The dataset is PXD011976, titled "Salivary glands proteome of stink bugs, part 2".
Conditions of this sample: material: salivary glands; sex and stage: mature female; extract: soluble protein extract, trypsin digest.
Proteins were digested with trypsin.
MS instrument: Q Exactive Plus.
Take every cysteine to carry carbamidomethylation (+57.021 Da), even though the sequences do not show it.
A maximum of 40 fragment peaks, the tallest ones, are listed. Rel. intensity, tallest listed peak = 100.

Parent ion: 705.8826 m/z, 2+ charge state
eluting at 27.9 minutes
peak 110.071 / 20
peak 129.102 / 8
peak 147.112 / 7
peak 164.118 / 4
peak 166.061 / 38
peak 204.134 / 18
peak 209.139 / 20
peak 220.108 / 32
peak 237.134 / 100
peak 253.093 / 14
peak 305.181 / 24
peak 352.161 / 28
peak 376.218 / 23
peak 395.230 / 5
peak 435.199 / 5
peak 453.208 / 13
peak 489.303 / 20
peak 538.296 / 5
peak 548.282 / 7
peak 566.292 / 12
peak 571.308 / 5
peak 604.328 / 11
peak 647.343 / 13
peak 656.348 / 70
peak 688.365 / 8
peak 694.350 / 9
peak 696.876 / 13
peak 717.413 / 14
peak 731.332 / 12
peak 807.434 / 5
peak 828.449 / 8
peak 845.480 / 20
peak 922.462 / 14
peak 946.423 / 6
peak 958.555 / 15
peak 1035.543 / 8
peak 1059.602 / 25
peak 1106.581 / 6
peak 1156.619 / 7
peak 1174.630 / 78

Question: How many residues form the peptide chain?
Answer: 13 residues long.

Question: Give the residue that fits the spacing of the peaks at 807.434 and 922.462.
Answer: A residue mass of 115.027, that of aspartate (D), matches the observed gap of 115.028.

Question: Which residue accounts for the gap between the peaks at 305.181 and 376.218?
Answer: The step is 71.037; alanine (A) has residue mass 71.037 and matches it.

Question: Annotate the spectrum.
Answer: 110.071 -> imm(H) | 129.102 -> y_1-H2O | 147.112 -> y_1 | 204.134 -> y_2 | 209.139 -> a_2 | 237.134 -> b_2 | 253.093 -> HD internal | 305.181 -> y_3 | 352.161 -> b_3 | 376.218 -> y_4 | 435.199 -> b_4-H2O | 453.208 -> b_4 | 489.303 -> y_5 | 538.296 -> a_5 | 548.282 -> b_5-H2O | 566.292 -> b_5 | 604.328 -> y_6 | 647.343 -> y_12-H2O^2 | 656.348 -> y_12^2 | 694.350 -> b_6 | 696.876 -> precursor-H2O^2 | 717.413 -> y_7 | 807.434 -> b_7 | 828.449 -> y_8-NH3 | 922.462 -> b_8 | 958.555 -> y_9 | 1035.543 -> b_9 | 1059.602 -> y_10 | 1106.581 -> b_10 | 1156.619 -> y_11-H2O | 1174.630 -> y_11

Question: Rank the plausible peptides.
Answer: VHDTIQLDIATGK
How sure: 0.99

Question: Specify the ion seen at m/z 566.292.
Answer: m/z 566.292 represents b_5, namely the first 5 residues (VHDTI), charge 1+.

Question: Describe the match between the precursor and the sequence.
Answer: Calculation gives m/z 705.8830, hence an error of -0.6 ppm.